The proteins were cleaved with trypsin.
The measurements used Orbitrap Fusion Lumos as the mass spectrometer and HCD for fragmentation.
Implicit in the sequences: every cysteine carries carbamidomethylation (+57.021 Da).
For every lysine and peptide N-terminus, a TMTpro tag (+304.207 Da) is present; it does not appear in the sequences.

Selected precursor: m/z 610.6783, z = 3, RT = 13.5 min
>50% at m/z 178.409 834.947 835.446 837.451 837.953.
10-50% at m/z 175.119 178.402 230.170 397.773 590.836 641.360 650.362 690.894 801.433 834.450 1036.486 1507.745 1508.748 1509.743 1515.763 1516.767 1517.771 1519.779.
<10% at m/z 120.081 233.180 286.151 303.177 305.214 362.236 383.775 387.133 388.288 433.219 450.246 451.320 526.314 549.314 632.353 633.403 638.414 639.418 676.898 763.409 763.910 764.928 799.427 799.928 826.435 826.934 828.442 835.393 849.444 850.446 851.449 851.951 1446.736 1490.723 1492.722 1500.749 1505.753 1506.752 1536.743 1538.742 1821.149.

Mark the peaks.
175.119 [y1], 303.177 [y2], 450.246 [y3], 549.314 [y4], 650.362 [y5], 1036.486 [y8], 362.236 [b1], 397.773 [b2²⁺], 526.314 [b4²⁺], 590.836 [b5²⁺], 641.360 [b6²⁺], 690.894 [b7²⁺], 286.151 [y2-NH3], 433.219 [y3-NH3], 632.353 [y5-H2O], 387.133 [internal-PCE], 120.081 [imm. F], 305.214 [cleaved tag]

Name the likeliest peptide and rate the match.
GKPCETVFQR (99%)

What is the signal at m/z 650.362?
At m/z 650.362: y5, corresponding to the last 5 residues (TVFQR), charge 1+.

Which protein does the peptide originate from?
Pseudouridylate synthase RPUSD2 (RPUSD2, Q8IZ73), residues 341 to 350.